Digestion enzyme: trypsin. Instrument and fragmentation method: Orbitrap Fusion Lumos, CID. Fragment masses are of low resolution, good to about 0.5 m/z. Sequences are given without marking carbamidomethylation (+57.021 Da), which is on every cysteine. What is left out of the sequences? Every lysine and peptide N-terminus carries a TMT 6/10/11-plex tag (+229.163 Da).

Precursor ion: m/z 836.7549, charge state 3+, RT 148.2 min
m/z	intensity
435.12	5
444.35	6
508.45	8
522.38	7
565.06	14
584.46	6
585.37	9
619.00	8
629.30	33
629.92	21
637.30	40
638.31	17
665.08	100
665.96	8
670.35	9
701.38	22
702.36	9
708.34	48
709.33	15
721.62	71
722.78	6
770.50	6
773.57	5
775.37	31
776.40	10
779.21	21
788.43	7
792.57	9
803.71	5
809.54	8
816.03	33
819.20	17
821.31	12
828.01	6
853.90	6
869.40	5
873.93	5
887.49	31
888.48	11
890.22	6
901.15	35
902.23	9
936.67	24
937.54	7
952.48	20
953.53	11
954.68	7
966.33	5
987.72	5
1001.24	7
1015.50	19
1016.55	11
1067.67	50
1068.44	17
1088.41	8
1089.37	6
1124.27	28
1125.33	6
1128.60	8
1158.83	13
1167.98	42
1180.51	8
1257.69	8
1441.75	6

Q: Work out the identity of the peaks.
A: 522.38 y4, 637.30 y5, 708.34 y6, 952.48 y8, 1180.51 y10, 701.38 b4, 788.43 b5, 887.49 b6, 1015.50 b7, 1128.60 b8, 565.06 b8²⁺, 1257.69 b9, 629.30 b9²⁺, 665.08 b10²⁺, 1441.75 b11, 721.62 b11²⁺, 779.21 b12²⁺, 901.15 b14²⁺, 936.67 b15²⁺, 1067.67 b17²⁺, 1124.27 b18²⁺, 1167.98 b19²⁺, 821.31 y7-H2O, 585.37 b3-NH3, 869.40 b6-H2O, 1158.83 b19-H2O²⁺, 638.31 y5 isotope, 702.36 b4 isotope, 709.33 y6 isotope, 888.48 b6 isotope, 953.53 y8 isotope, 1016.55 b7 isotope

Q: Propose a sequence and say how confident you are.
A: QEDVSVQLEALDIMADM[+15.9949]LSR - 99%

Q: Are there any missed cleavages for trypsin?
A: Zero missed sites.

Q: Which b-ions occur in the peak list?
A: b4, b5, b6, b7, b8, b9, b10, b11, b12, b14, b15, b17, b18 and b19.